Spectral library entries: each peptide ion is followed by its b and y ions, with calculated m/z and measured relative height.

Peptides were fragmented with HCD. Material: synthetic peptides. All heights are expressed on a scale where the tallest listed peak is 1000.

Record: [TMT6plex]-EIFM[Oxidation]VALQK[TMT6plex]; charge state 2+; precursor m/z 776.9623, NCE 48
359.213 1000 b1 | 376.276 230 y1
472.297 400 b2 | 504.334 130 y2
617.418 80 y3 | 619.365 270 b3
688.456 70 y4 | 766.401 30 b4
787.524 30 y5

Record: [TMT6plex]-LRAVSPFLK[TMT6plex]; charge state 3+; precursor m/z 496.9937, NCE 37
245.184 20 y2(2+) | 250.181 250 b2(2+)
285.700 140 b3(2+) | 335.234 100 b4(2+)
343.254 60 b1 | 367.244 230 y4(2+)
376.276 860 y1 | 378.750 300 b5(2+)
410.760 50 y5(2+) | 427.276 150 b6(2+)
489.360 1000 y2 | 499.355 50 b2
500.811 350 b7(2+) | 557.353 150 b8(2+)
570.393 40 b3 | 573.863 30 y8(2+)
636.428 560 y3 | 669.461 80 b4
733.481 570 y4 | 756.493 140 b5
820.513 170 y5 | 919.581 40 y6
990.619 40 y7 | 1000.614 180 b7
1113.698 110 b8

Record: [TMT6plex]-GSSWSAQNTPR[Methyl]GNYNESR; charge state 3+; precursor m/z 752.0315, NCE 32
175.119 260 y1 | 262.151 780 y2
374.224 70 b2 | 461.256 110 b3
553.771 490 y9(2+) | 604.294 170 y10(2+)
647.335 160 b4 | 708.365 160 b11(2+)
734.367 220 b5 | 736.876 80 b12(2+)
804.380 210 y14(2+) | 805.404 280 b6
839.364 110 y7 | 875.429 120 b14(2+)
897.419 200 y15(2+) | 932.450 200 b15(2+)
933.463 150 b7 | 940.935 100 y16(2+)
996.972 1000 b16(2+) | 1040.488 390 b17(2+)
1047.506 140 b8 | 1148.553 100 b9

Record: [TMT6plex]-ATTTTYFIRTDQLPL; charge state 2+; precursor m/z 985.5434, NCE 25
229.155 280 y2 | 301.207 140 b1
342.239 20 y3 | 402.255 70 b2
470.297 20 y4 | 503.303 70 b3
604.350 60 b4 | 642.861 40 b9(2+)
693.385 20 b10(2+) | 705.398 70 b5
750.898 880 b11(2+) | 814.928 240 b12(2+)
842.473 50 y7 | 868.461 70 b6
871.470 1000 b13(2+) | 919.996 130 b14(2+)
955.557 40 y8 | 1015.530 50 b7
1102.625 40 y9 | 1128.614 50 b8
1265.689 40 y10 | 1366.737 30 y11
1467.784 40 y12 | 1568.832 30 y13
1669.880 50 y14

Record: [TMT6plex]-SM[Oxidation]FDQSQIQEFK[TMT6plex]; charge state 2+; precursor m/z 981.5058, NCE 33
317.202 466 b1 | 376.276 959 y1
464.238 151 b2 | 523.344 1000 y2
611.306 110 b3 | 652.387 589 y3
726.333 616 b4 | 780.445 794 y4
823.408 27 y11(2+) | 854.392 178 b5
893.529 452 y5 | 1021.588 274 y6
1069.482 219 b7 | 1108.620 384 y7
1182.566 164 b8 | 1236.679 658 y8
1310.625 82 b9 | 1351.706 219 y9
1439.667 96 b10 | 1498.774 96 y10